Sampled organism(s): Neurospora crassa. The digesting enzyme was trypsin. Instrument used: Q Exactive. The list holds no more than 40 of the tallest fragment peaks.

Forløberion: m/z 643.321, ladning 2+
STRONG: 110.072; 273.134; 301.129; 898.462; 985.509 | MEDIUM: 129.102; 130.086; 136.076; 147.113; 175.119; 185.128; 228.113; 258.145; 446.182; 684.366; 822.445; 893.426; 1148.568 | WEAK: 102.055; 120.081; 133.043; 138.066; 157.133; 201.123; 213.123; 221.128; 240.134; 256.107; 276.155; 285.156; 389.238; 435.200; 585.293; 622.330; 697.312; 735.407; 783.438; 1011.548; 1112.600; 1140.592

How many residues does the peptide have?
It contains 10 residues.

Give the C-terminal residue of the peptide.
Arginine (R)

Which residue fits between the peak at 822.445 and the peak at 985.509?
The difference is 163.064, which corresponds to tyrosine (Y), residue mass 163.063.

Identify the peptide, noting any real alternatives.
{"HYYSIGINYR": 0.99}

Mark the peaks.
H immonium 110.072, a2 273.134, y8 985.509, b2 301.129, y7 822.445, y9 1148.568, b3-H2O 446.182, Y immonium 136.076, y1 175.119, internal SIG 258.145, y5 622.330, y3-NH3 435.200, internal SIG-H2O 240.134, internal SI 201.123, internal GIN 285.156, y6 735.407

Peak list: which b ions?
b2.

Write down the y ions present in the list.
y1, y5, y6, y7, y8 and y9.